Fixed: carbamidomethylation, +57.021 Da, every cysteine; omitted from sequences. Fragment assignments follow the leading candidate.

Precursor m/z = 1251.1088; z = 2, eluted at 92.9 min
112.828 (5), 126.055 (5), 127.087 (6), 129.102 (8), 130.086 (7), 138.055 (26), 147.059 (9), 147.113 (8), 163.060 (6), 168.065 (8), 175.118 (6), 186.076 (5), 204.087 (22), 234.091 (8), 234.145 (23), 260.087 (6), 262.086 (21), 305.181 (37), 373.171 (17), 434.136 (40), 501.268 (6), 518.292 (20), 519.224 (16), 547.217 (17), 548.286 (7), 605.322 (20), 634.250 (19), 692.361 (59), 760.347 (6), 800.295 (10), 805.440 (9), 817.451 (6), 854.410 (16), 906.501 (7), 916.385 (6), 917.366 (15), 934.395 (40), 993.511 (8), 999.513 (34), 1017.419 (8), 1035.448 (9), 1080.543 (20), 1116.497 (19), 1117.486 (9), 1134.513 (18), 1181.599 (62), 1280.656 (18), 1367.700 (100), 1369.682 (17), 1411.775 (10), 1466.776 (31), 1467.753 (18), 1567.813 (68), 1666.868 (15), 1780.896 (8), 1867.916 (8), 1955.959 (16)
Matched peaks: 1367.70 = y14, 1567.81 = y16, 1181.60 = y12, 692.36 = y7, 934.40 = b9, 434.14 = b4, 305.18 = y3, 1466.78 = y15, 234.15 = y2, 262.09 = b2, 518.29 = y5, 605.32 = y6, 1080.54 = y11, 634.25 = b6, 1116.50 = b11-H2O, 1134.51 = b11, 1280.66 = y13, 547.22 = b5, 373.17 = int(SGDL), 519.22 = a5, 1666.87 = y17, 917.37 = b9-NH3, 805.44 = y8, 147.06 = a1, 1035.45 = b10, 1117.49 = b11-NH3, 147.11 = y1, 129.10 = y1-H2O, 1780.90 = y18, 993.51 = y10, 234.09 = a2, 1017.42 = b10-H2O, 130.09 = y1-NH3, 906.50 = y9, 916.39 = b9-H2O, 260.09 = int(SGD), 501.27 = y5-NH3
Candidates:
1. [Carbamyl]-MSGDLSSNVTVSVTSSTISSNVASK, probability 0.55
Observed mass: 2500.203 Da

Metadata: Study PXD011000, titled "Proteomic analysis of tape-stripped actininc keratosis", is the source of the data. Derived from Homo sapiens. The sample: material: skin stratum corneum (tape strip); clinical group: actinic keratosis lesion. The proteins underwent trypsin digestion. The instrument was Q Exactive, and the fragmentation method was HCD.